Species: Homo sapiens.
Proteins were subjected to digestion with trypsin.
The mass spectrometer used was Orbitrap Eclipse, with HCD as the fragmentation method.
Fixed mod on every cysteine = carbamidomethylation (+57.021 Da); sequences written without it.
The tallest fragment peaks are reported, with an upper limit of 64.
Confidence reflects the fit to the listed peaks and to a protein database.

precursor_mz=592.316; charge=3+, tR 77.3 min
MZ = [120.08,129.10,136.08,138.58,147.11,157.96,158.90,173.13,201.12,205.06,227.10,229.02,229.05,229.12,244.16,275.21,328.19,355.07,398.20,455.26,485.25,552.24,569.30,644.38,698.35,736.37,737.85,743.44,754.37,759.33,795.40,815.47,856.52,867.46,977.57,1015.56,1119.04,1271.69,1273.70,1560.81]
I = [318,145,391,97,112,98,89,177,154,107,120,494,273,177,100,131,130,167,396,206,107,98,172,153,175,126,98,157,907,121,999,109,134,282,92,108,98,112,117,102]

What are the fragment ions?
y1+ +K 147.11
y2+ +P 244.16
y4+ +PN 455.26
y5+ +N 569.30
y6+ +E 698.35
y7+ +P 795.40
y7++ 398.20
b7+ 754.37
b8+ +L 867.46
y1-H2O+ 129.10
internal SL-CO 173.13
internal SL 201.12
internal PE 227.10
internal LD 229.12
internal PENPN 552.24

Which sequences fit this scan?
THSSLLDLIPENPNPK
Assignment confidence: very high, 99%
Also possible: n/a